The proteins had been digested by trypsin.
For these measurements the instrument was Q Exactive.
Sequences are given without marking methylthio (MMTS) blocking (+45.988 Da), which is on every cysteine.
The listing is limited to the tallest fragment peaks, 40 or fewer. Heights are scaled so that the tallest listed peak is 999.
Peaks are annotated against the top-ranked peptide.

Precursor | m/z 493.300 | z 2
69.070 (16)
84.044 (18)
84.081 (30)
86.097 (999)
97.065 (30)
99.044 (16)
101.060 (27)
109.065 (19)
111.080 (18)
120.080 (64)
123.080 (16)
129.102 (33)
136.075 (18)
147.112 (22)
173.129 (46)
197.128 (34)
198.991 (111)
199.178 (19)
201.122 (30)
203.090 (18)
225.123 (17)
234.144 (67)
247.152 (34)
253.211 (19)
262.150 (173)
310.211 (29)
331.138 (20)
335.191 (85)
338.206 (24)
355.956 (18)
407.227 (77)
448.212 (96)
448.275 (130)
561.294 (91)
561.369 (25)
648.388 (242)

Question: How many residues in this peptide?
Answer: 9 amino acid residues.

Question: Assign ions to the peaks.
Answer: 147.112 [y1+ +K], 234.144 [y2+ +S], 335.191 [y3+ +T], 448.275 [y4+ +L], 648.388 [y6+ +SI], 225.123 [b2+ +(pyro)-QL], 338.206 [b3+ +I], 129.102 [y1-H2O+], 407.227 [b4-H2O+], 84.044 [a1+], 197.128 [a2+], 310.211 [a3+], 173.129 [int IS-CO], 201.122 [int IS], 84.081 [imm. K-NH3], 86.097 [imm. L/I]

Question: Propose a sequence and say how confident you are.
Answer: (pyro)-QLISILTSK (confidence 99%)